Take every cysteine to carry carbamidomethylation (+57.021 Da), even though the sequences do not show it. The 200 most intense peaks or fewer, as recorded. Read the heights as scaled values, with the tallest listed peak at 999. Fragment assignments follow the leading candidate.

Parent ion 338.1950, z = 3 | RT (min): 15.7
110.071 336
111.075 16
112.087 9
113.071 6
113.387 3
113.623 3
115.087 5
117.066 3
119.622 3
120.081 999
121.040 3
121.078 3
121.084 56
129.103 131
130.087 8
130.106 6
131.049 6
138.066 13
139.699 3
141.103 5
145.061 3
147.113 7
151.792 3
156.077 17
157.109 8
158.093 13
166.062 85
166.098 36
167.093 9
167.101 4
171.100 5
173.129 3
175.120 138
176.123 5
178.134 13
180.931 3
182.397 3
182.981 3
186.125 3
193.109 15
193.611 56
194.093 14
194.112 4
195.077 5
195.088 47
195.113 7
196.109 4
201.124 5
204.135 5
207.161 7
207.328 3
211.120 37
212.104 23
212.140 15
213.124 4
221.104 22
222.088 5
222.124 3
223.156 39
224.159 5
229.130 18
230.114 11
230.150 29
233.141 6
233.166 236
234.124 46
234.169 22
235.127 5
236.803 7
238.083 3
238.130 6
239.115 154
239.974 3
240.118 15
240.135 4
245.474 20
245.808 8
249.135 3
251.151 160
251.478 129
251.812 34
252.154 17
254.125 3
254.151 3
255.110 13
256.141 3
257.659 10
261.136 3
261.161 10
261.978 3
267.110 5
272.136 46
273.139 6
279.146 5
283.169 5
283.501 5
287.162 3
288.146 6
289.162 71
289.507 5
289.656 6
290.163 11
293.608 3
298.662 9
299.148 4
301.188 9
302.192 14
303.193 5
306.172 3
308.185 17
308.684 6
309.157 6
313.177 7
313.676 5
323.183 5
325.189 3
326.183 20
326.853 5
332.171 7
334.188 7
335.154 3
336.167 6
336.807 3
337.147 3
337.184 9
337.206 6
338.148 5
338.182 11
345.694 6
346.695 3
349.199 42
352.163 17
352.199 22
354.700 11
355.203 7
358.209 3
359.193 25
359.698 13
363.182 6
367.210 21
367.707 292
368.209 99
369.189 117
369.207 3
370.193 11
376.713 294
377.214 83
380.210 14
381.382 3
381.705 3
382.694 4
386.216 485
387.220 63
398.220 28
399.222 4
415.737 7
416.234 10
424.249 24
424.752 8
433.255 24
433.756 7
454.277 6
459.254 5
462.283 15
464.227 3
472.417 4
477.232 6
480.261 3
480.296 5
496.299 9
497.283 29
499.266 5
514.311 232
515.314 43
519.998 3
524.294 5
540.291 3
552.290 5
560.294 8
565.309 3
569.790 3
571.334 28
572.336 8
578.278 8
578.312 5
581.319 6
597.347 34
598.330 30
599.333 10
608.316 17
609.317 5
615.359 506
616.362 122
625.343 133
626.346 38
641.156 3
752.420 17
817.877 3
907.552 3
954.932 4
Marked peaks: [(175.120, "y1"), (289.162, "y2"), (386.216, "y3"), (193.611, "y3 2+"), (514.311, "y4"), (257.659, "y4 2+"), (615.359, "y5"), (308.185, "y5 2+"), (752.420, "y6"), (376.713, "y6 2+"), (251.478, "y6 3+"), (433.255, "y7 2+"), (261.161, "b2"), (398.220, "b3"), (499.266, "b4"), (157.109, "y1-H2O"), (158.093, "y1-NH3"), (272.136, "y2-NH3"), (369.189, "y3-NH3"), (496.299, "y4-H2O"), (497.283, "y4-NH3"), (597.347, "y5-H2O"), (598.330, "y5-NH3"), (367.707, "y6-H2O 2+"), (424.249, "y7-H2O 2+"), (380.210, "b3-H2O"), (233.166, "a2"), (211.120, "internal HT-CO"), (212.104, "internal PN"), (212.140, "internal TK-H2O"), (221.104, "internal HT-H2O"), (223.156, "internal IH-CO"), (230.150, "internal TK"), (239.115, "internal HT"), (251.151, "internal IH"), (334.188, "internal IHT-H2O"), (349.199, "internal HTK-H2O"), (352.199, "internal IHT"), (367.210, "internal HTK"), (480.296, "internal IHTK"), (110.071, "Imm-H"), (112.087, "Imm-R-NH3"), (120.081, "Imm-F"), (111.075, "Imm-H iso1"), (121.084, "Imm-F iso1"), (176.123, "y1 iso1"), (194.112, "y3 2+ iso1"), (224.159, "internal IH-CO iso1"), (234.169, "a2 iso1"), (240.118, "internal HT iso1"), (251.812, "y6 3+ iso1"), (252.154, "internal IH iso1"), (273.139, "y2-NH3 iso1"), (290.163, "y2 iso1"), (308.684, "y5 2+ iso1"), (368.209, "y6-H2O 2+ iso1"), (370.193, "y3-NH3 iso1"), (377.214, "y6 2+ iso1"), (387.220, "y3 iso1"), (399.222, "b3 iso1"), (424.752, "y7-H2O 2+ iso1"), (433.756, "y7 2+ iso1"), (515.314, "y4 iso1"), (599.333, "y5-NH3 iso1"), (616.362, "y5 iso1")]
Best hit: FIHTKPNR
ID confidence: 0.99
Other possibilities: n/a
Share of listed intensity explained: 80% | Cleavages seen: 7 of 7 | Observed mass: 1011.563 Da | Stretches of unproven order: none

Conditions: The material is from Homo sapiens. Experimental condition: clinical group: histologically normal; time: adult; material: frontal cortex; extract: basic reversed-phase peptide fractionation; method: basic reversed-phase fractionation, LTQ Orbitrap Elite; fraction: 12. The protease used was trypsin. The data were collected using HCD fragmentation.